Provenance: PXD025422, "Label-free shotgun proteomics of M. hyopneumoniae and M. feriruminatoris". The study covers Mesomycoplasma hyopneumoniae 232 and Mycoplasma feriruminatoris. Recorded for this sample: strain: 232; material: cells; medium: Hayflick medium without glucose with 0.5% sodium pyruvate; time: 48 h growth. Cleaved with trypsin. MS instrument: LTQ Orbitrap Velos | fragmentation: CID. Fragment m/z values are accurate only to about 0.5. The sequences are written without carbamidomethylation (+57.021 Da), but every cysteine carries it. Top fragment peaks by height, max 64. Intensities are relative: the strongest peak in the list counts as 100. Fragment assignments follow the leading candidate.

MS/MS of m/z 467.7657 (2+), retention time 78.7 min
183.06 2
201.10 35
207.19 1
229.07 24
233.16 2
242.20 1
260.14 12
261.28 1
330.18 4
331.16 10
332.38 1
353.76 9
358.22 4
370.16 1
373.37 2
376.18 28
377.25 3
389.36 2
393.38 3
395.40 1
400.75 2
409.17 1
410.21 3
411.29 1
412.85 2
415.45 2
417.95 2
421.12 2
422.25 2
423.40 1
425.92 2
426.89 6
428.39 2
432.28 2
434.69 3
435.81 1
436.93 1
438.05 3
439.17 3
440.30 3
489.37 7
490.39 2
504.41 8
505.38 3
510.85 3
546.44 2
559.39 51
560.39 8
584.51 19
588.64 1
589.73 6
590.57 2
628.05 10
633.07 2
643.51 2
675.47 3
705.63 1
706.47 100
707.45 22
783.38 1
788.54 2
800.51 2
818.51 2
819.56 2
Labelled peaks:
ion	m/z
y2	260.14
y5	559.39
y6	706.47
y6^2+	353.76
b2	229.07
b3	376.18
b4	489.37
b6	675.47
b3-18	358.22
a2	201.10
b3 iso1	377.25
b4 iso1	490.39
y5 iso1	560.39
y6 iso1	707.45
Peptide matches:
1. DLFIGELK (confidence 99%)
Monoisotopic mass: 933.5171 Da; Matched intensity: 68%; Bond coverage: 4 of 7; Observed mass: 933.517 Da; Termini: one end was not made by the enzyme; Order taken from the database: D1-L2, G5-E6, L7-K8